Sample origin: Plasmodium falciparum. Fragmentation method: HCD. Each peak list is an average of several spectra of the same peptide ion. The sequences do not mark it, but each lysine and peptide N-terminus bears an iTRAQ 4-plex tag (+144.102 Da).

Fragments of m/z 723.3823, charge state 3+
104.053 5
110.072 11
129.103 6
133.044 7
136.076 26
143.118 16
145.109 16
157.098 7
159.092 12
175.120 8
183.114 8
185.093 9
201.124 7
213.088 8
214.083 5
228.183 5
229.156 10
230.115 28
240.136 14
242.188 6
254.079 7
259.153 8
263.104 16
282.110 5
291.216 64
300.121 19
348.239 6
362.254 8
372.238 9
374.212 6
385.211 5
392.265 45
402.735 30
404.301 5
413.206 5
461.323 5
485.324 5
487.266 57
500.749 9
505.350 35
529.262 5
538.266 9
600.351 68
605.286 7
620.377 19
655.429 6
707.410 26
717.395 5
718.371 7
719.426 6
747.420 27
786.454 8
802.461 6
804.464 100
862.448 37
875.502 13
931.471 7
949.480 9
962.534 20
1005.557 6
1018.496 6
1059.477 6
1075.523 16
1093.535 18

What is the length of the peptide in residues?
The peptide has 18 residues.

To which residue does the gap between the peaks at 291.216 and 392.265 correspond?
Delta = 101.049; match: threonine (T) (residue mass 101.048).

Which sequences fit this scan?
NLDLFDSSGLSAPSDLTK (prob. 99%)

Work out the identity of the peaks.
- tag ion, 145.11
- internal PS-CO, 157.10
- internal LS-H2O, 183.11
- internal PS, 185.09
- internal LS, 201.12
- b1, 259.15
- internal FD, 263.10
- internal PSD-H2O, 282.11
- y1, 291.22
- internal PSD, 300.12
- b2, 372.24
- y2, 392.27
- y6^2+, 402.74
- internal PSDL, 413.21
- b3, 487.27
- y3, 505.35
- b4, 600.35
- y4, 620.38
- y5, 707.41
- a5, 719.43
- b5, 747.42
- y6-H2O, 786.45
- y6, 804.46
- b6, 862.45
- y7, 875.50
- b7-H2O, 931.47
- b7, 949.48
- y8, 962.53
- b8-H2O, 1018.50
- b9-H2O, 1075.52
- b9, 1093.54

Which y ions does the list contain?
y1, y2, y3, y4, y5, y6, y7 and y8.

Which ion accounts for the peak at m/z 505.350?
The peak at m/z 505.350 is assigned to y3, which represents the last 3 residues (LTK), charge 1+.